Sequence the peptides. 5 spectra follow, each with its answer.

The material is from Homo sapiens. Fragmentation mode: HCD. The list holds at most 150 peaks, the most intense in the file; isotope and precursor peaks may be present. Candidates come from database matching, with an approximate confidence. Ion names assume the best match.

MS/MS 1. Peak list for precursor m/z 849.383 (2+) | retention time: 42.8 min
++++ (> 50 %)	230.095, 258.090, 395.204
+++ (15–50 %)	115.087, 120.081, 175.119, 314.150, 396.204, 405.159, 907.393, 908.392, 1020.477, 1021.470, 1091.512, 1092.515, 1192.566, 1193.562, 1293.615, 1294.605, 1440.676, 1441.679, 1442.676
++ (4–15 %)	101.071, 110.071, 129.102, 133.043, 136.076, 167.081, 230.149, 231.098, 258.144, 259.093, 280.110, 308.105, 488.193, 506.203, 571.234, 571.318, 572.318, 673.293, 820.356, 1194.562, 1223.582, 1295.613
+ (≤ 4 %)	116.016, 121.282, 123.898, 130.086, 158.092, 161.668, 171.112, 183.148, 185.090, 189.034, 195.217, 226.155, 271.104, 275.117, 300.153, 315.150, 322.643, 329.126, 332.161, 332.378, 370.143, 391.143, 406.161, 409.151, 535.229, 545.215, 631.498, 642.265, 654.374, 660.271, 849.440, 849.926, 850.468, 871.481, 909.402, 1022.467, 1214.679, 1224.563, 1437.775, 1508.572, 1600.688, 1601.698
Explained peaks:
120.081,imm. F
133.043,imm. C(cam)
136.076,imm. Y
158.092,y1-NH3+
175.119,y1+
230.095,a2+
231.098,a2+ M+1
258.090,b2+
259.093,b2+ M+1
280.110,internal C[Carbamidomethyl]F-CO
308.105,internal C[Carbamidomethyl]F
391.143,internal C[Carbamidomethyl]FT-H2O
395.204,y3+
396.204,y3+ M+1
405.159,b3+
406.161,b3+ M+1
409.151,internal C[Carbamidomethyl]FT
488.193,b4-H2O+
506.203,b4+
673.293,y5+
820.356,y6+
907.393,y7+
908.392,y7+ M+1
909.402,y7+ M+2
1020.477,y8+
1091.512,y9+
1092.515,y9+ M+1
1192.566,y10+
1193.562,y10+ M+1
1194.562,y10+ M+2
1293.615,y11+
1440.676,y12+
1441.679,y12+ M+1
1442.676,y12+ M+2
Shortlist:
- PC[Carbamidomethyl]FTTALSFYDGYR 99%

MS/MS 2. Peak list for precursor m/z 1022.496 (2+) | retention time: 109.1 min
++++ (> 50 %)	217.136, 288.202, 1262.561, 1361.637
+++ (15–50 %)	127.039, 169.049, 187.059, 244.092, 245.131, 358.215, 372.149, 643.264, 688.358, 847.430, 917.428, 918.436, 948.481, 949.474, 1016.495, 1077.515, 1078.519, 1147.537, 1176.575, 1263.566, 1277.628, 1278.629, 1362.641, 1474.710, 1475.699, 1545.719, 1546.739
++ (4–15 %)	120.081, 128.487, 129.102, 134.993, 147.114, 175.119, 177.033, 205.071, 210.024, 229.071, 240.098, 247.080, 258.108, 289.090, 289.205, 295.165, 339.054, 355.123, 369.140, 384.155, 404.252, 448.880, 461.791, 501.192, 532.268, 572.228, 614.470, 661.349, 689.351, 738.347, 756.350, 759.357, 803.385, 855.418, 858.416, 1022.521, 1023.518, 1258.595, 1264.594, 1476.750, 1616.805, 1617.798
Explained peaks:
175.119,y1+
288.202,y2+
289.205,y2+ M+1
532.268,y4+
688.358,y6+
803.385,y7+
917.428,y8+
918.436,y8+ M+1
1016.495,y9+
1147.537,y10+
1262.561,y11+
1263.566,y11+ M+1
1361.637,y12+
1362.641,y12+ M+1
1474.710,y13+
Shortlist:
- [Acetyl]-QQEAALVDMVNDGVEDLR 90%

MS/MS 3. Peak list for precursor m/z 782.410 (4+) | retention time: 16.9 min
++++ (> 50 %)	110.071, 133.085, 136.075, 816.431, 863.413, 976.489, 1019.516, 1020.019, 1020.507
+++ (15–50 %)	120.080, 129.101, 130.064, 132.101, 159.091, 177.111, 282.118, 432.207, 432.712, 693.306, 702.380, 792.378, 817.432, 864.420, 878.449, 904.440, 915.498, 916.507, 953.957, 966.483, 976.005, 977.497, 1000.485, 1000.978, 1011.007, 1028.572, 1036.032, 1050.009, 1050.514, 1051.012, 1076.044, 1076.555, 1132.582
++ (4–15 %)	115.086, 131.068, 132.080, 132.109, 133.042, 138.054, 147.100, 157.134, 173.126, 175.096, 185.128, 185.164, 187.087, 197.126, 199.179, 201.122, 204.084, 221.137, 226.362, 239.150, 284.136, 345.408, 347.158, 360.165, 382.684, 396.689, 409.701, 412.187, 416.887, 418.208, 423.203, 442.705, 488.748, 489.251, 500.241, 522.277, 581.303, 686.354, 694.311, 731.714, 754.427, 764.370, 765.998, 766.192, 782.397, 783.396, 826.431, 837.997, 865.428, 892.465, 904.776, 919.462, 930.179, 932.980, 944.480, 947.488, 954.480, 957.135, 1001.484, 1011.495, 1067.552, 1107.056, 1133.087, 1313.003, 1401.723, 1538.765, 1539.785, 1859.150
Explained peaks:
110.071,imm. H
132.101,y1+
133.042,imm. C(cam)
157.134,internal AL-CO
159.091,imm. W
173.126,internal LS-CO
185.128,internal AL
201.122,internal LS
282.118,b3+
284.136,internal PW
347.158,b6++
396.689,b7++
423.203,b8-H2O++
432.207,b8++
432.712,b8++ M+1
488.748,b9++
489.251,b9++ M+1
693.306,b6+
694.311,b6+ M+1
702.380,y5+
782.397,prec++++
792.378,b7+
816.431,y6+
817.432,y6+ M+1
826.431,y14++
863.413,b8+
864.420,b8+ M+1
865.428,b8+ M+2
915.498,y7+
916.507,y7+ M+1
947.488,y16++
976.005,y17++
976.489,b9+
977.497,b9+ M+1
1000.485,b19++
1000.978,b19++ M+1
1001.484,b19++ M+2
1011.007,y18-NH3++
1019.516,y18++
1020.019,y18++ M+1
1028.572,y8+
1050.009,b20++
1050.514,b20++ M+1
1051.012,b20++ M+2
1067.552,y19-NH3++
1076.044,y19++
1076.555,y19++ M+1
1132.582,y20++
1133.087,y20++ M+1
1401.723,y12+
1538.765,y13+
Shortlist:
- GSHPWQVALLSGNQLHC[Carbamidomethyl]GGVLVNERWVL 99%

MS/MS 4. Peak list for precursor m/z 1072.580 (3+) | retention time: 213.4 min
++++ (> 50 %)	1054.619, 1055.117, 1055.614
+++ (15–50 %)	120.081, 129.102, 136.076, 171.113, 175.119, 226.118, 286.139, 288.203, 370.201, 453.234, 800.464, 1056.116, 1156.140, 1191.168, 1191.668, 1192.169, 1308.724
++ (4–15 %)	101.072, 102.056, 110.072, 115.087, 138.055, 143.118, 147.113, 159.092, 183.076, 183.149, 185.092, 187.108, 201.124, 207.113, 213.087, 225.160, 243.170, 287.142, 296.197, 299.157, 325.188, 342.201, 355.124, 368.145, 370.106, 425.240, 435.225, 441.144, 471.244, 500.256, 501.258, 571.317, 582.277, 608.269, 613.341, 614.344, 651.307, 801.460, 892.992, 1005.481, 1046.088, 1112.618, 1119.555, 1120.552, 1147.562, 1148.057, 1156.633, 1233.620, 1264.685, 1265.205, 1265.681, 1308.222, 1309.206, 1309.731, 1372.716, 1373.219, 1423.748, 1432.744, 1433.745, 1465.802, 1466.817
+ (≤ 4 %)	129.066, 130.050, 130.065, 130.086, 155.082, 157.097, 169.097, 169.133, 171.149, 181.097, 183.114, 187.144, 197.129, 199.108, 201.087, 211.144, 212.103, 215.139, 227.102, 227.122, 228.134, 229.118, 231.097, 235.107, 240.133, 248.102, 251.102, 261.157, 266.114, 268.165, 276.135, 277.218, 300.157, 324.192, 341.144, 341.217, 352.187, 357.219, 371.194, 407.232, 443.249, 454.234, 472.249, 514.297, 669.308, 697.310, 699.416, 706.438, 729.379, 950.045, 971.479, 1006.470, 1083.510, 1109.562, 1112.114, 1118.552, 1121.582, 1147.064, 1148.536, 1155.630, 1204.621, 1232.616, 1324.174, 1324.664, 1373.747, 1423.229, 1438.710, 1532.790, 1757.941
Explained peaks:
102.056,imm. E
120.081,imm. F
136.076,imm. Y
175.119,y1+
268.165,internal PVA
288.203,y2+
300.157,internal ALD
341.217,internal VAVA
514.297,y4+
571.317,y5+
651.307,b12-NH3++
699.416,y6+
800.464,y7+
801.460,y7+ M+1
892.992,y16++
1046.088,y19-NH3++
1054.619,y19++
1055.117,y19++ M+1
1055.614,y19++ M+2
1056.116,y19++ M+3
1112.114,y20++
1112.618,y20++ M+1
1155.630,y21++
1191.168,y22++
1191.668,y22++ M+1
1192.169,y22++ M+2
1264.685,y23++
1308.222,y24++
1308.724,y24++ M+1
1372.716,y25++
1373.219,y25++ M+1
1423.229,y26++
Shortlist:
- [Acetyl]-RTATESFASDPILYRPVAVALDTKGPEIR 90%

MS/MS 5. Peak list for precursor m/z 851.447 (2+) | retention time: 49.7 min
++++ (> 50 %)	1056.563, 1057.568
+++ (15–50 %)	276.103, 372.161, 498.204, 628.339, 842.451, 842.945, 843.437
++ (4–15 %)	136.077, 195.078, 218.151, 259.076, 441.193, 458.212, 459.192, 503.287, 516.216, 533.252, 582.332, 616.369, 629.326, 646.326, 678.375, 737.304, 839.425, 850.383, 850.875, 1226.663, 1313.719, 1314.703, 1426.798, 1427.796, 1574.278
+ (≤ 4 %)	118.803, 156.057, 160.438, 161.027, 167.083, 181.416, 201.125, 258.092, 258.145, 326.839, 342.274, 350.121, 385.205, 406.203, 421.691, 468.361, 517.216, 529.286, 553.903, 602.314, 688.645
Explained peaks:
201.125,y2-NH3+
218.151,y2+
258.092,b2-H2O+
258.145,internal LSG
259.076,b2-NH3+
276.103,b2+
372.161,b3-NH3+
458.212,b4-H2O+
459.192,b4-NH3+
503.287,y5+
516.216,b5-NH3+
517.216,b5-NH3+ M+1
616.369,y6+
646.326,b6+
1056.563,y10+
1057.568,y10+ M+1
1226.663,y12+
1426.798,y14+
1427.796,y14+ M+1
Shortlist:
- QM[Oxidation]LSGIPEVDLGIDAK 90%